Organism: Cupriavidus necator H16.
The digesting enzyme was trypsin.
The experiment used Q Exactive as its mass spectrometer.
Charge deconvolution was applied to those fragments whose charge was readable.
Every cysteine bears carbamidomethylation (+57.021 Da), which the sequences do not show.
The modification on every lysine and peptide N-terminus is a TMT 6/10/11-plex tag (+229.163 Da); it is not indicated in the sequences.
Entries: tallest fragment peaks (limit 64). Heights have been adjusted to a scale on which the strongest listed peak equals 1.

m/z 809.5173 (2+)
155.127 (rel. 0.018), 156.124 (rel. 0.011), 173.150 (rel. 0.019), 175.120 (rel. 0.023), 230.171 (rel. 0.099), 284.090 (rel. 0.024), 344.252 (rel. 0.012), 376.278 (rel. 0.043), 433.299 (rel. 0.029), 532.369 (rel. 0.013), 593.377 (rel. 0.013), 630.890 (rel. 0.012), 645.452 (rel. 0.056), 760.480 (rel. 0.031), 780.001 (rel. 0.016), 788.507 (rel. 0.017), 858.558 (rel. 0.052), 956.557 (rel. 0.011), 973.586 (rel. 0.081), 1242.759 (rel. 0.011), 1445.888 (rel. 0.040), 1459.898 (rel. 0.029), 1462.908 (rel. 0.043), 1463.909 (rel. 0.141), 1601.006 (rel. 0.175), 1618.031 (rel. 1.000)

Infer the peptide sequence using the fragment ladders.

The precursor at m/z 809.5173, charge 2+, has a neutral mass of 1617.020 Da.

y series, reading in from the C-terminus, initial value water plus a proton (19.018):
y1 376.278: +357.260 = K(+229.16)
y2 433.299: +57.021 = G
y3 532.369: +99.070 = V
y4 645.452: +113.083 = L/I
y5 760.480: +115.028 = D
From the final y ion to the whole peptide (MH+): 857.55 = a stretch of undetermined residues

b series, read from the N-terminus, starting from a proton (1.007):
b? 858.558: +857.551 = a stretch of undetermined residues
b? 973.586: +115.028 = D
b? 1242.759: +269.173 = a gap (could be L/I + R, in either order)
Taking water and the last b ion from MH+ leaves 357.26 = K(+229.16)

Sequence with mass gaps: [857.551 Da]DLVGK. Read L as L or I.

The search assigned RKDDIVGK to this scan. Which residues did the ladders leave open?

Gap 857.551 -> (tmt)-RK(tmt)D (857.549)
The peptide's calculated mass is 1617.018 Da.

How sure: 0.99
Annotated peaks: tag ion (230.171) | y1 (376.278) | y2 (433.299) | y3 (532.369) | b6²⁺ (593.377) | y4 (645.452) | y5 (760.480) | b3 (858.558) | b4-NH3 (956.557) | b4 (973.586) | b7 (1242.759) | precursor (1618.031)